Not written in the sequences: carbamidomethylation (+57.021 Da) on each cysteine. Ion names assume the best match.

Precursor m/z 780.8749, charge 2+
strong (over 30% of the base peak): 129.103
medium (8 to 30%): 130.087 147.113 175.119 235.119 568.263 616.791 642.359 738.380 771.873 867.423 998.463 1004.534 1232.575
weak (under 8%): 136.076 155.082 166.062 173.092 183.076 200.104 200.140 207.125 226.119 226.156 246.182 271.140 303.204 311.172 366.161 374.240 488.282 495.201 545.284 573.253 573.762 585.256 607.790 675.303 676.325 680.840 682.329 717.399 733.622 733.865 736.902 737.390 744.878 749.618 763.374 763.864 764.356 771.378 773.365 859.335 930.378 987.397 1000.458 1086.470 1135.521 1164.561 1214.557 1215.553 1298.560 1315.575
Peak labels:
- y1+, 147.113
- y2+, 246.182
- y3+, 303.204
- y4+, 374.240
- y5+, 488.282
- y7+, 738.380
- y8+, 867.423
- y9+, 998.463
- y10+, 1135.521
- y10++, 568.263
- y11+, 1232.575
- y11++, 616.791
- y12++, 680.840
- b12+, 1315.575
- y1-H2O+, 129.103
- y1-NH3+, 130.087
- y11-H2O+, 1214.557
- y11-NH3+, 1215.553
- y11-H2O++, 607.790
- b2-H2O+, 183.076
- b3-H2O+, 311.172
- b5-H2O+, 545.284
- b6-H2O+, 676.325
- b10-H2O++, 585.256
- b12-NH3+, 1298.560
- a2+, 173.092
- parent-H2O++, 771.873
- internal AK, 200.140
- internal PH-CO, 207.125
- internal KP, 226.156
- internal PH, 235.119
- internal PHM, 366.161
- internal PHME, 495.201
- Imm-Y, 136.076
Candidate sequences: {"EAKPHMESYNAGVK": "strong, 90%"}
Modified residues: none; Formula: C67H105N19O22S; Calculated mass: 1559.7402 Da; Error: -3.2 ppm; Bonds covered: 11 of 13; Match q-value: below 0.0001; Protein: Prolyl 3-hydroxylase 2 (P3H2, Q8IVL5); Position in protein: 206-219; Taxon: Homo sapiens; Order not fixed by the main ion series: E1-A2, S8-Y9

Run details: Organism of origin: Homo sapiens. Experimental condition: strain: Panc-1; material: pancreatic ductal adenocarcinoma cells; treatment: pull-down with bait Flag-PAI-1; extract: anti-Flag immunoprecipitate. Digestion protease: trypsin. Instrument: Q Exactive Plus; fragmentation: HCD.